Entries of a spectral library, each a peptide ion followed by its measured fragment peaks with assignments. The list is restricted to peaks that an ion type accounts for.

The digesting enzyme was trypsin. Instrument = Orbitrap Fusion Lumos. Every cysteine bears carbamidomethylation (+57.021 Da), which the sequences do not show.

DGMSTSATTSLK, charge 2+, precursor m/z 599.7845
104.05 = 0.65 = immonium M
129.10 = 0.09 = y1-H2O+
130.09 = 0.02 = y1-NH3+
145.06 = 0.04 = a2+
147.11 = 0.07 = y1+
159.07 = 0.02 = int. SA
161.09 = 0.02 = int. ST-CO
171.07 = 0.03 = int. ST-H2O
173.06 = 0.09 = b2+
189.09 = 0.02 = int. ST
191.08 = 0.02 = int. MS-CO
219.08 = 0.05 = int. MS
260.20 = 0.04 = y2+
276.10 = 0.05 = a3+
286.08 = 0.03 = b3-H2O+
304.09 = 0.13 = b3+
347.23 = 0.12 = y3+
373.12 = 0.08 = b4-H2O+
391.13 = 0.04 = b4+
448.27 = 0.09 = y4+
549.32 = 0.12 = y5+
620.36 = 0.16 = y6+
689.38 = 0.04 = y7-H2O+
707.39 = 0.45 = y7+
790.43 = 0.03 = y8-H2O+
808.44 = 0.45 = y8+
877.46 = 0.11 = y9-H2O+
895.47 = 1.00 = y9+
1026.52 = 0.04 = y10+
Confidence: 0.99

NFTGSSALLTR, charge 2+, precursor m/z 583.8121
120.08 = 0.21 = immonium F
159.08 = 0.01 = int. TG
175.12 = 0.07 = y1+
221.13 = 0.02 = int. FT-CO
234.12 = 0.50 = a2+
245.09 = 0.07 = b2-NH3+
249.12 = 0.02 = int. FT
262.12 = 0.17 = b2+
276.17 = 0.04 = y2+
345.16 = 0.02 = b3-H2O+
346.14 = 0.02 = b3-NH3+
363.16 = 0.04 = b3+
365.22 = 0.01 = y7-H2O++
372.23 = 0.01 = y3-NH3+
389.25 = 0.05 = y3+
502.33 = 0.08 = y4+
573.37 = 0.08 = y5+
574.81 = 0.01 = p-H2O++
660.40 = 0.14 = y6+
747.44 = 0.16 = y7+
786.45 = 0.02 = y8-H2O+
787.44 = 0.02 = y8-NH3+
804.46 = 0.63 = y8+
887.49 = 0.10 = y9-H2O+
905.50 = 1.00 = y9+
1034.56 = 0.03 = y10-H2O+
Confidence: 0.99

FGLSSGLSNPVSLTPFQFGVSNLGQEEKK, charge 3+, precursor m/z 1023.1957
101.07 = 0.09 = immonium Q
120.08 = 0.43 = immonium F
129.10 = 0.22 = y1-H2O+
130.09 = 0.07 = y1-NH3+
147.11 = 0.11 = y1+
169.13 = 0.22 = int. PV-CO
171.11 = 0.09 = int. GL
173.13 = 0.10 = int. LS-CO
197.13 = 0.15 = int. PV
201.12 = 0.18 = int. LS
202.08 = 0.14 = int. SN
205.10 = 0.27 = b2+
215.14 = 0.09 = int. LT
217.13 = 0.22 = int. PF-CO
245.13 = 0.17 = int. PF
258.15 = 0.10 = y4-H2O++
266.15 = 0.19 = int. PVS-H2O
275.21 = 0.16 = y2+
276.13 = 0.10 = int. FQ
284.16 = 0.21 = int. PVS
311.17 = 0.10 = int. NPV
318.18 = 0.11 = b3+
345.18 = 0.14 = int. GLSS
373.19 = 0.41 = int. PFQ
386.24 = 0.14 = y3-H2O+
387.20 = 0.10 = b4-H2O+
397.24 = 0.11 = int. PVSL
405.21 = 0.15 = b4+
533.29 = 0.13 = y4+
644.33 = 0.10 = b7-H2O+
718.37 = 0.48 = y6+
732.38 = 0.11 = y13++
831.45 = 0.17 = y7+
846.40 = 0.17 = b9-NH3+
854.45 = 0.26 = y15++
863.42 = 0.13 = b9+
904.95 = 0.11 = y16++
945.50 = 0.24 = y8+
1032.53 = 1.00 = y9+
1103.08 = 0.16 = y20++
1131.60 = 0.18 = y10+
1188.62 = 0.71 = y11+
1335.68 = 0.87 = y12+
1446.72 = 0.27 = y13-NH3+
1707.86 = 0.94 = y15+
Confidence: 0.99

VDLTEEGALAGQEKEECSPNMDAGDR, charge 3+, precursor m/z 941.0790
175.12 = 0.34 = y1+
185.13 = 0.13 = int. AL
187.11 = 0.14 = a2+
197.13 = 0.11 = int. LT-H2O
201.12 = 0.12 = int. DL-CO
203.10 = 0.07 = int. TE-CO
213.09 = 0.10 = int. TE-H2O
215.10 = 0.35 = b2+
215.14 = 0.09 = int. LT
229.12 = 0.07 = int. DL
231.10 = 0.15 = int. TE
242.15 = 0.09 = int. GAL
257.12 = 0.07 = int. AGQ
258.11 = 0.10 = int. QE
312.15 = 0.17 = int. DLT-H2O
328.19 = 0.14 = b3+
330.17 = 0.09 = int. DLT
347.17 = 0.12 = y3+
360.14 = 0.10 = int. TEE
411.22 = 0.16 = b4-H2O+
418.20 = 0.85 = y4+
429.23 = 0.10 = b4+
533.23 = 0.21 = y5+
664.27 = 0.12 = y6+
778.31 = 0.07 = y7+
875.37 = 1.00 = y8+
962.40 = 0.51 = y9+
1122.43 = 0.63 = y10+
1197.01 = 0.10 = y22++
1251.47 = 0.45 = y11+
1380.51 = 0.56 = y12+
1508.61 = 0.34 = y13+
1637.65 = 0.12 = y14+
1747.70 = 0.09 = y15-H2O+
1804.71 = 0.09 = y16-H2O+
1822.73 = 0.45 = y16+
1876.75 = 0.09 = y17-NH3+
1893.77 = 0.46 = y17+
2006.85 = 0.31 = y18+
2077.88 = 0.11 = y19+
2117.89 = 0.08 = y20-NH3+
2134.91 = 0.51 = y20+
2392.99 = 0.17 = y22+
2494.05 = 0.16 = y23+
Confidence: 0.99

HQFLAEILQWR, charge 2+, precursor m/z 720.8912
101.07 = 0.02 = immonium Q
110.07 = 0.49 = immonium H
120.08 = 0.03 = immonium F
158.09 = 0.03 = y1-NH3+
175.12 = 0.11 = y1+
248.11 = 0.05 = b2-H2O+
248.14 = 0.04 = int. QF-CO
249.10 = 0.23 = b2-NH3+
266.12 = 0.37 = b2+
276.13 = 0.05 = int. QF
344.17 = 0.03 = y2-NH3+
361.20 = 0.04 = y2+
395.18 = 0.13 = b3-H2O+
413.19 = 0.09 = b3+
472.23 = 0.03 = y3-NH3+
489.26 = 0.04 = y3+
526.27 = 0.03 = b4+
602.34 = 0.07 = y4+
643.36 = 0.05 = y10-H2O++
715.42 = 0.13 = y5+
726.35 = 0.03 = b6+
844.47 = 0.13 = y6+
915.50 = 0.35 = y7+
1028.59 = 0.38 = y8+
1175.66 = 1.00 = y9+
1286.69 = 0.03 = y10-NH3+
1303.71 = 0.27 = y10+
Confidence: 0.99